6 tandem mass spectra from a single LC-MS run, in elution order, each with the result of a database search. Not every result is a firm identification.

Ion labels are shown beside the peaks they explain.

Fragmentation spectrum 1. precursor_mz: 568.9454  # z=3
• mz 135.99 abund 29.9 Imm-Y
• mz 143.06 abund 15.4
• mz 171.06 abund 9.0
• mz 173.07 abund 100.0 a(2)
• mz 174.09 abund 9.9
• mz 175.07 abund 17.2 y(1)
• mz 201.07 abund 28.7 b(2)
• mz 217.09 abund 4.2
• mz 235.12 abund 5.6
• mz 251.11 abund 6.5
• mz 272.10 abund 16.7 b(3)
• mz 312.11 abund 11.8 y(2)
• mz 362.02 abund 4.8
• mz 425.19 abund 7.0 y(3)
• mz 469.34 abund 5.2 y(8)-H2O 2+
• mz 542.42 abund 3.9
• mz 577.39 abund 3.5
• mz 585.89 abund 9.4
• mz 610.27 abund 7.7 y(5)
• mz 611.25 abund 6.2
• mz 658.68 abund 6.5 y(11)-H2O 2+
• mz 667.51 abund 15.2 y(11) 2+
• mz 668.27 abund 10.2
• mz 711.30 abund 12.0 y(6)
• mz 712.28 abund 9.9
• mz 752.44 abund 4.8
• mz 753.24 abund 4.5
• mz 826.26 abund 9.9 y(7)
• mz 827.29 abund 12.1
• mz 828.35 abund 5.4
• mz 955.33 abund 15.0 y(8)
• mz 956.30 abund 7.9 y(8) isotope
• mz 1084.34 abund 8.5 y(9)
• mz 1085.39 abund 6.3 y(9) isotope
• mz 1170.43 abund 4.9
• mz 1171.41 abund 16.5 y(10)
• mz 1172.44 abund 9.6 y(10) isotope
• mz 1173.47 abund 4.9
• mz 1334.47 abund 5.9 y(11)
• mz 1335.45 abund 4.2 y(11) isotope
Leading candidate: TVAVYSEQ(deam)DTGQIHR
Confidence: tentative
Could also be: TVAVYSEQDTGQ(deam)IHR [tentative]
Too few site-determining ions to place the modification firmly.
From protein: Pyruvate carboxylase (LOC108715122, A0A1L8GCZ4)
Position in protein: 63-77
Observed mass: 1703.814 Da

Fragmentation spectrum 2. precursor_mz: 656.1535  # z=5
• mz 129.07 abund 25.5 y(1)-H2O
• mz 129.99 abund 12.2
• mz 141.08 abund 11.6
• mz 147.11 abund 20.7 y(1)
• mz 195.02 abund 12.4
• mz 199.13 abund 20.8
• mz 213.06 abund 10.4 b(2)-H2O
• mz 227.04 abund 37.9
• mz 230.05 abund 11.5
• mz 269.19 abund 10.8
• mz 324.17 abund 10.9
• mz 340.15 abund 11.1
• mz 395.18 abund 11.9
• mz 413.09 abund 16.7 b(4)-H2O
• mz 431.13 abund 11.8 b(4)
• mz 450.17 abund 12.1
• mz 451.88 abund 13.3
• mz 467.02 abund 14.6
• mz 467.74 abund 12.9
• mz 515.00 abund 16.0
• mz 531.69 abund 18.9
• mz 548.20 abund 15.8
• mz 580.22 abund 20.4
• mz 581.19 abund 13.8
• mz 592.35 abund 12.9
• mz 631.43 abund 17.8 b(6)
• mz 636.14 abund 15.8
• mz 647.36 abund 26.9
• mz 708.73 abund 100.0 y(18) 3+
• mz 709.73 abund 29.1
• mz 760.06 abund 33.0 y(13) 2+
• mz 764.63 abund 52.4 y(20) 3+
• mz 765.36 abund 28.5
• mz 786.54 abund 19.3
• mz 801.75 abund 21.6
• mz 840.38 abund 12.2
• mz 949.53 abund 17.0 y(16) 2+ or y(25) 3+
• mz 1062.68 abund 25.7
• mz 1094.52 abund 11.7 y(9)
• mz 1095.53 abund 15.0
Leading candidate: ETEAVTQPEPAPEIHKPDIVPPRNQINKK at M+1
Confidence: tentative
Could also be: ETEAVTQPEPAPEIHKPDIVPPRN(deam)QINKK [doubtful]; ETEAVTQPEPAPEIHKPDIVPPRNQIN(deam)KK [doubtful]
The extra dalton could be deamidation or an isotope peak.
From protein: Y-box-binding protein 2-B (ybx2-b, P45441)
Position in protein: 8-36
Observed mass: 3275.731 Da (M+1 peak)

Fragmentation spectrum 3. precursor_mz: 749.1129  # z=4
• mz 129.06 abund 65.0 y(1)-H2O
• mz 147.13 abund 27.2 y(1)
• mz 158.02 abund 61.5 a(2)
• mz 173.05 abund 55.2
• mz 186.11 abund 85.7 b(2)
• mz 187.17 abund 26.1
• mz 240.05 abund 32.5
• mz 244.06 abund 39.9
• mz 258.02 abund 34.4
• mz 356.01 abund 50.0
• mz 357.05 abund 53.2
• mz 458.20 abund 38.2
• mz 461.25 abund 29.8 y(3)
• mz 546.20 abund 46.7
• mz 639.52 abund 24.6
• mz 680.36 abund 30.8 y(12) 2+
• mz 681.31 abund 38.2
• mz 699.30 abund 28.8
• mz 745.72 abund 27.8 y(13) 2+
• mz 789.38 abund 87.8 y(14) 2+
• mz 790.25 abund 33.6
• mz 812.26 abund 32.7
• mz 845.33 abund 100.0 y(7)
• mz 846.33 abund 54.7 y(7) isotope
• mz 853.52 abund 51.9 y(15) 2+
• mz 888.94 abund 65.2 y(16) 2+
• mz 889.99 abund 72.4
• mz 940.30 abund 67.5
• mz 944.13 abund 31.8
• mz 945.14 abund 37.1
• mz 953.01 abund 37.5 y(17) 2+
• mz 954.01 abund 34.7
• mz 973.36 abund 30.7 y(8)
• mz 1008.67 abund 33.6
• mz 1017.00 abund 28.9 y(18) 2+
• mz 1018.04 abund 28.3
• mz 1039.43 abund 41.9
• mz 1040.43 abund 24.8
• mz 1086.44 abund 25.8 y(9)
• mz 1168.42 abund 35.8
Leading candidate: NASTIN(deam)SGSQQQAQSMSSVIKPGDDWKK
Confidence: tentative
Could also be: N(deam)ASTINSGSQQQAQSMSSVIKPGDDWKK [doubtful]; NASTINSGSQ(deam)QQAQSMSSVIKPGDDWKK [doubtful]
Too few site-determining ions to place the modification firmly.
From protein: RNA helicase (ddx6.S, A0A310UBP8)
Position in protein: 46-73
Observed mass: 2992.422 Da

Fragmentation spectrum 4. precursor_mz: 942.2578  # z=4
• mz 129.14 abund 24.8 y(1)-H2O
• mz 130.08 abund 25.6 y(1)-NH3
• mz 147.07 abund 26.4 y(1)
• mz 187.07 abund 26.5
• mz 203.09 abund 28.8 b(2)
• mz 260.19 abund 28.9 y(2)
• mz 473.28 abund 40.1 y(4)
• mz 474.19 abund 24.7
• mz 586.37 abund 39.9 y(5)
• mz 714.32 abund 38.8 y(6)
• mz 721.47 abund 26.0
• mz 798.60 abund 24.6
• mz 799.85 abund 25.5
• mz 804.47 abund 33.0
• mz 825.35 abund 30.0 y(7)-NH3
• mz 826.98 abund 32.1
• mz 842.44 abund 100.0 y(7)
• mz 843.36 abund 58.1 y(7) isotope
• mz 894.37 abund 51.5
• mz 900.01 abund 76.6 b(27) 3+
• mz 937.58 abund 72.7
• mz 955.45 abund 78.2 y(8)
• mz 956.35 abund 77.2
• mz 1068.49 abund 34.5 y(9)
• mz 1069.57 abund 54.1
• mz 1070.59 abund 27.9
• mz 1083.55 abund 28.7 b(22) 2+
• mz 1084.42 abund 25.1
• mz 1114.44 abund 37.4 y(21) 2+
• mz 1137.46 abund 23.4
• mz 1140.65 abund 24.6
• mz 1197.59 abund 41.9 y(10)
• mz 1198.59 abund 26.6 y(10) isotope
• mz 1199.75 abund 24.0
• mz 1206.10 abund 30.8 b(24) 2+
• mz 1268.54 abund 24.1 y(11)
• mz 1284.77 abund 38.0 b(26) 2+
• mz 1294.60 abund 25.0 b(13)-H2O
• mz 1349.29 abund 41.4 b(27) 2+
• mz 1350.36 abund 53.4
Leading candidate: TTVSNKPAQGISKKPATVGNGEDESAELIQQINVLK at M+1
Confidence: fairly confident
Matched intensity: 60%
Observed mass: 3765.002 Da (M+1 peak)

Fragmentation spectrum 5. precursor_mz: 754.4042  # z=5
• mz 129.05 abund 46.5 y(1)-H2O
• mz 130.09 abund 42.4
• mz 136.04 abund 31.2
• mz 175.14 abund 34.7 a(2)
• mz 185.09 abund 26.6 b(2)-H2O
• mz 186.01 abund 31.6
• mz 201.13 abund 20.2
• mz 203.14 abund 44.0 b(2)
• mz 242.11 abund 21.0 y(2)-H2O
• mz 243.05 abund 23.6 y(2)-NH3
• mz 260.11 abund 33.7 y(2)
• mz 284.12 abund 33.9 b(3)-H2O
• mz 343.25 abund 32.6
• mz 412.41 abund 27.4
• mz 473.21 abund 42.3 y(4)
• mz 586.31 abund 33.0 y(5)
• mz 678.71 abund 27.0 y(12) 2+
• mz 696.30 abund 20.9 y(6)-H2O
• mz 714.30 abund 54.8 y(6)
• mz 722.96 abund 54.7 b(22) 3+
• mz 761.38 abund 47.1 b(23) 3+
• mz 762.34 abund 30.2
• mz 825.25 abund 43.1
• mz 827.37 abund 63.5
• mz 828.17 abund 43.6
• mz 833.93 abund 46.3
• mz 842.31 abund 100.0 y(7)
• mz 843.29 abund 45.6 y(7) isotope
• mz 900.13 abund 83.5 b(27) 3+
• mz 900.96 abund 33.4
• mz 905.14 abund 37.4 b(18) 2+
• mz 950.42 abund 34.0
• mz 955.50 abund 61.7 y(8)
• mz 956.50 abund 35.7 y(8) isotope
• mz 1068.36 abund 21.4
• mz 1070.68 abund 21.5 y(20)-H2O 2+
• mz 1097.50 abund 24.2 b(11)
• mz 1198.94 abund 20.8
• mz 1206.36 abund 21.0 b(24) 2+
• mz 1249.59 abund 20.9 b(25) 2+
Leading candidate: TTVSNKPAQGISKKPATVGN(deam)GEDESAELIQQINVLK at M+2
Confidence: fairly confident
Matched intensity: 66%
Observed mass: 3766.985 Da (M+2 peak)

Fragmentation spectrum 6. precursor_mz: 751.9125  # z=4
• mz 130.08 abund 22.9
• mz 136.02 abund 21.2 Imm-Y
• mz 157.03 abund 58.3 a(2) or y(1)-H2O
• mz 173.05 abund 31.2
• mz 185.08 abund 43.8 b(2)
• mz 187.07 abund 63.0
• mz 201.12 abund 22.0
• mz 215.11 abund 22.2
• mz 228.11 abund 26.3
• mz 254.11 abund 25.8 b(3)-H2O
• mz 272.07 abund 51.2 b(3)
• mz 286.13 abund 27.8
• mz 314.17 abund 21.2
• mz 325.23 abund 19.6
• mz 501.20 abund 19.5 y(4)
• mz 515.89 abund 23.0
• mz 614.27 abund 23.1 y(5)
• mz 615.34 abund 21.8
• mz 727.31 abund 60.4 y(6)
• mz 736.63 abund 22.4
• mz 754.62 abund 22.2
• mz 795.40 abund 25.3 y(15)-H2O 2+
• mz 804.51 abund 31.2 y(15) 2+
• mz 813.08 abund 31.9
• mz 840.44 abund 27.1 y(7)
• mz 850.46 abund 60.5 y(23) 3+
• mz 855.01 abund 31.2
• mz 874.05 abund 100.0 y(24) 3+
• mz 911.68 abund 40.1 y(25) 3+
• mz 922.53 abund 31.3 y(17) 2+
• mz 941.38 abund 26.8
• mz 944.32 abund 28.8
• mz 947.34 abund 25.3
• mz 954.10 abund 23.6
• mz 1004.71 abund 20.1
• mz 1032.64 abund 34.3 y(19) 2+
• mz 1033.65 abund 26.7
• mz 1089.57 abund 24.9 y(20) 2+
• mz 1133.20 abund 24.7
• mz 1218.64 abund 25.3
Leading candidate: ALSLAIEELGYHVVTGGSDNHLILVNLR at M+1
Confidence: confident
Matched intensity: 53%
From protein: Serine hydroxymethyltransferase (shmt1.L, Q8AVC0)
Position in protein: 338-365
Observed mass: 3003.621 Da (M+1 peak)

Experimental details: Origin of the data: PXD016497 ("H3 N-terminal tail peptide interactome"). This sample is of Xenopus laevis origin. Conditions of this sample: material: egg extract; extract: biotinylated H3.3 N-terminal tail peptide pull-down, streptavidin beads. Proteins were digested with trypsin. The spectra come from Orbitrap Fusion, and fragmentation was by HCD. Fragment masses are of low resolution, good to about 0.5 m/z.